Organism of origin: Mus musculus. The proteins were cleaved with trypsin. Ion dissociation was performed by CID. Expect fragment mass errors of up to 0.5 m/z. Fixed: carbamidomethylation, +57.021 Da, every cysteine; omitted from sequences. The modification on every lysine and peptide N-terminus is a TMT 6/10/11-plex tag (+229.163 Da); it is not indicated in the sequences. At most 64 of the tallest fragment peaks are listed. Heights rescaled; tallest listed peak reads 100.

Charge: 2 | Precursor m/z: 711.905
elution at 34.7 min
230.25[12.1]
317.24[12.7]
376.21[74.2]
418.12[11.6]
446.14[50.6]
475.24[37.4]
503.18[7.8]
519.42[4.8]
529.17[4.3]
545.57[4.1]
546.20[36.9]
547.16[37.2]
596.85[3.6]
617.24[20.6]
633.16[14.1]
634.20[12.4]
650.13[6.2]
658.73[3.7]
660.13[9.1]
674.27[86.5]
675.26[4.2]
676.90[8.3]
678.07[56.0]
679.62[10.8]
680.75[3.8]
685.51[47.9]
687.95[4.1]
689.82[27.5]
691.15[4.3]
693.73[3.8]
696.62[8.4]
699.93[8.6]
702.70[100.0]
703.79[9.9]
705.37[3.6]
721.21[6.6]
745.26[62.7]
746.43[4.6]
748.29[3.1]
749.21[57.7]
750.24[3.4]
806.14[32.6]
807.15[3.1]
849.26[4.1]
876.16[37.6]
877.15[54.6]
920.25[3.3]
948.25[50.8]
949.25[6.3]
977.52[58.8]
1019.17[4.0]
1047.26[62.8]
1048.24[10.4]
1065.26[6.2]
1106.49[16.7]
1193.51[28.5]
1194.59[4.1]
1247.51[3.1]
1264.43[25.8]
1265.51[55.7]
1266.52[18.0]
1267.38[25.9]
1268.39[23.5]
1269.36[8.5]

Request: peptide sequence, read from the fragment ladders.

The 2+ precursor ion, m/z 711.905, has neutral mass 1421.795 Da.

y series, C-terminal end first, starting from the mass of water plus a proton (19.018):
y1 376.21: +357.19 = K(+229.16)
y2 475.24: +99.03 = V
y3 546.20: +70.96 = A
y4 617.24: +71.04 = A
y5 674.27: +57.03 = G
y6 745.26: +70.99 = A
y7 876.16: +130.90 = M
y8 977.52: +101.36 = T
y9 1106.49: +128.97 = E
Final y -> MH+: 316.31 = S with the terminal +229.16

b ladder, starting at 1.007 for a proton, read from the N-terminus:
b1 317.24: +316.23 = S with the terminal +229.16
b2 446.14: +128.90 = E
b3 547.16: +101.02 = T
b4 678.07: +130.91 = M
b5 749.21: +71.14 = A
b6 806.14: +56.93 = G
b7 877.15: +71.01 = A
b8 948.25: +71.10 = A
b9 1047.26: +99.01 = V
MH+ - H2O - last b ion: 357.53 = K(+229.16)

With a calculated mass of 1421.795 Da, SETMAGAAVK is the matched peptide.

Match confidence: almost certain
Explained peaks: 376.21 y1, 475.24 y2, 546.20 y3, 617.24 y4, 674.27 y5, 745.26 y6, 876.16 y7, 977.52 y8, 1106.49 y9, 317.24 b1, 446.14 b2, 547.16 b3, 678.07 b4, 749.21 b5, 806.14 b6, 877.15 b7, 948.25 b8, 1047.26 b9, 660.13 b4-H2O, 418.12 a2, 650.13 a4, 721.21 a5, 849.26 a7, 920.25 a8, 702.70 precursor-H2O(2+), 675.26 y5 isotope, 746.43 y6 isotope, 750.24 b5 isotope, 807.15 b6 isotope, 949.25 b8 isotope, 1048.24 b9 isotope